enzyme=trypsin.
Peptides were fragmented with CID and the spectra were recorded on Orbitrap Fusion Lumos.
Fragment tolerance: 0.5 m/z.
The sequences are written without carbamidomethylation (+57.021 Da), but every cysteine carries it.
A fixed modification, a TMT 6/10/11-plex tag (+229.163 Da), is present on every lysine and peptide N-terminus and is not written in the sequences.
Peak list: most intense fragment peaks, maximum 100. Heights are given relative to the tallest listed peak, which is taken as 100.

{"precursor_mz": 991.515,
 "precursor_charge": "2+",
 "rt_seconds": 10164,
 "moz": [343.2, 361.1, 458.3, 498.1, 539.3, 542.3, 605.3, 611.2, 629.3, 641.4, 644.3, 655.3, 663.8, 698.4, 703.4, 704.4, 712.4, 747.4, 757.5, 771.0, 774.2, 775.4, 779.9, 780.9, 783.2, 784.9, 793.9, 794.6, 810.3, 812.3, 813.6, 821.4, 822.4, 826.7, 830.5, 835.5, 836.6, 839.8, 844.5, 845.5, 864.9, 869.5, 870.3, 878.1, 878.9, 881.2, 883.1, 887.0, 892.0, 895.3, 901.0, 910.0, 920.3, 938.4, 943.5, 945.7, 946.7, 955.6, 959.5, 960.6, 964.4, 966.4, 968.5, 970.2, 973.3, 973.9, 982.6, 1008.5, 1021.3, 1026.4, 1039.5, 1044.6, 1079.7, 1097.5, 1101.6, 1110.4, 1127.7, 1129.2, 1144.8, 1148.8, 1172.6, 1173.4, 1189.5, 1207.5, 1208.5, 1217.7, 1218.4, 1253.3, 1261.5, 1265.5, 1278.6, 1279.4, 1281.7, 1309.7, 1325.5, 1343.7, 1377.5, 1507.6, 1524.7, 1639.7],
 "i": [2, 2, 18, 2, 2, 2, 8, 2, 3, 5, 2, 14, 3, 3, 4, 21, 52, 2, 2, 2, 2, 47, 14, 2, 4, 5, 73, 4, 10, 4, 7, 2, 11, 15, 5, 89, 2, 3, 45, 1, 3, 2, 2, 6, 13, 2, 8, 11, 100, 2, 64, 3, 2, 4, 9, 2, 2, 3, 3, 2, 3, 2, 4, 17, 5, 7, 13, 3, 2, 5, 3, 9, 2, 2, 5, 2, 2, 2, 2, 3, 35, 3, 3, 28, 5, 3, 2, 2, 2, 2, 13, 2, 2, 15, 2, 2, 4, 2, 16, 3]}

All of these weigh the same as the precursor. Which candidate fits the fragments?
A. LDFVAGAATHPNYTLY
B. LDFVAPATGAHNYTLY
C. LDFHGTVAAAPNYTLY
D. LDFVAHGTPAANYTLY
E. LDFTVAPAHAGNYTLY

B (LDFVAPATGAHNYTLY).

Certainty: high
Interpreted peaks: 343.2 [b1+]; 458.3 [b2+]; 605.3 [b3+]; 655.3 [y5-H2O+ or b11++]; 704.4 [b4+]; 712.4 [b12++]; 775.4 [b5+]; 793.9 [b13++]; 810.3 [y6+]; 835.5 [b14-H2O++]; 844.5 [a6+ or b14++]; 881.2 [y7+]; 892.0 [b15-H2O++]; 901.0 [b15++]; 920.3 [y8-H2O+]; 938.4 [y8+]; 943.5 [b7+]; 982.6 [precursor-H2O++]; 1026.4 [b8-H2O+]; 1039.5 [y9+]; 1044.6 [b8+]; 1101.6 [b9+]; 1172.6 [b10+]; 1173.4 [b10+ 13C]; 1189.5 [y11-H2O+]; 1207.5 [y11+]; 1208.5 [y11+ 13C]; 1278.6 [y12+]; 1279.4 [y12+ 13C]; 1309.7 [b11+]; 1524.7 [y14+]; 1639.7 [y15+]